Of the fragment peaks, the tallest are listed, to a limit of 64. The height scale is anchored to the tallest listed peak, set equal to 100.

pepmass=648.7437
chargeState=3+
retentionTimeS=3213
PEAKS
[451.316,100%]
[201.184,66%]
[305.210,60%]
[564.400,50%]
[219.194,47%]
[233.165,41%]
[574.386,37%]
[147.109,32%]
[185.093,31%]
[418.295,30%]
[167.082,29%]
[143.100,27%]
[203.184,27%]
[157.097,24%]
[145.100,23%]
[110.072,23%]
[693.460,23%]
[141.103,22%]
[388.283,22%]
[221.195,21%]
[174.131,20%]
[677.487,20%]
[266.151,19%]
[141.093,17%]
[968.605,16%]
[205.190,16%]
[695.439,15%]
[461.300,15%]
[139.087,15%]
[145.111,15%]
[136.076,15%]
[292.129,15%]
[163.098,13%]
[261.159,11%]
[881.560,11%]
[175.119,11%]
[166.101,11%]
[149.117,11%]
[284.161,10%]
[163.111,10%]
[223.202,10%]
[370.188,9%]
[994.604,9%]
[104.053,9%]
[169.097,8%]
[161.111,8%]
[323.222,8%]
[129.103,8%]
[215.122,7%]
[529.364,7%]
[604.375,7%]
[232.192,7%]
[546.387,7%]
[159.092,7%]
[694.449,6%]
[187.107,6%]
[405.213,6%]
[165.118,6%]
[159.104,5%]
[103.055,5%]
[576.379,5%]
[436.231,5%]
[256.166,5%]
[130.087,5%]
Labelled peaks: 451.316 -> y1; 564.400 -> y2; 677.487 -> y3; 968.605 -> y6; 261.159 -> b2; 693.460 -> b3; 546.387 -> y2-18; 233.165 -> a2; 266.151 -> internal PSV-18; 284.161 -> internal PSV; 292.129 -> internal SGF; 405.213 -> internal SGFL; 305.210 -> tag ion
Top candidate: FLK[iTRAQ8plex]PSVSGFLLK[iTRAQ8plex]
Match confidence: 99%
Mods: an iTRAQ 8-plex tag on K3 and an iTRAQ 8-plex tag on K12
Bonds covered: 6 of 11
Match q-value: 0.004
Order not shown by the fragments: F1-L2, P4-V6, S7-F9

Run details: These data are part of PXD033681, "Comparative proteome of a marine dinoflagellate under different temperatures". The sample is from Prorocentrum donghaiense. Experimental condition: material: cells; medium: K medium in filtered seawater (30 psu); itraq mix: 19, 22, 25 and 28 °C, two biological replicates each. Enzyme used for proteolysis: trypsin. Recorded with HCD fragmentation (instrument: Q Exactive).